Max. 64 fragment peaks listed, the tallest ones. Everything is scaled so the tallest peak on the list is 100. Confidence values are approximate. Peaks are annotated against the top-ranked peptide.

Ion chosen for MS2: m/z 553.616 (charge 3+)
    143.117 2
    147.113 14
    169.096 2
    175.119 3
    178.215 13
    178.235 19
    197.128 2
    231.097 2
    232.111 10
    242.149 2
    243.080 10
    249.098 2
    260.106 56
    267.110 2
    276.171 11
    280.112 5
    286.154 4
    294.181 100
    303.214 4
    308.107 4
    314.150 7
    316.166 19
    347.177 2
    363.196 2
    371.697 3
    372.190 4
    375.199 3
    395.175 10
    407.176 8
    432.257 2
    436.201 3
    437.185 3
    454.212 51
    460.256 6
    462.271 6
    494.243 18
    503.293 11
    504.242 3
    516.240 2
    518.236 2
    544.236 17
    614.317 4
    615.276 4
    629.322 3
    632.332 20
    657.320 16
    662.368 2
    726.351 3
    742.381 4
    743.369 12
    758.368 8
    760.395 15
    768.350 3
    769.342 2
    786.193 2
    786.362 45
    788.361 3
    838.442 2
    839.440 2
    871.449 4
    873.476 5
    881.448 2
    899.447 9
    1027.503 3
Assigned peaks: y1 (147.113) | b2 (286.154) | y2 (303.214) | y6-H2O++ (371.697) | y6-NH3++ (372.190) | y3 (432.257) | y4 (503.293) | a4 (516.240) | b4 (544.236) | a5 (629.322) | y5 (632.332) | b5 (657.320) | y6-H2O (742.381) | y6-NH3 (743.369) | a6 (758.368) | y6 (760.395) | b6-H2O (768.350) | b6-NH3 (769.342) | b6 (786.362) | a7 (871.449) | y7 (873.476) | b7 (899.447) | b8 (1027.503)
ID: EREEIELQEAERK (confident)
Calculated mass: 1657.8271 Da
Explained intensity: 34%
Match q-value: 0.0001
Stretches of unproven order: E1-R2

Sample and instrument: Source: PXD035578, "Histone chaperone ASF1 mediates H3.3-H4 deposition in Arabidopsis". The sample analysed here came from Arabidopsis thaliana. The sample: strain: Col-0; method: IP-MS, 140 min gradient, Orbitrap. Protein digestion was performed with trypsin. Tandem mass spectra were obtained by HCD.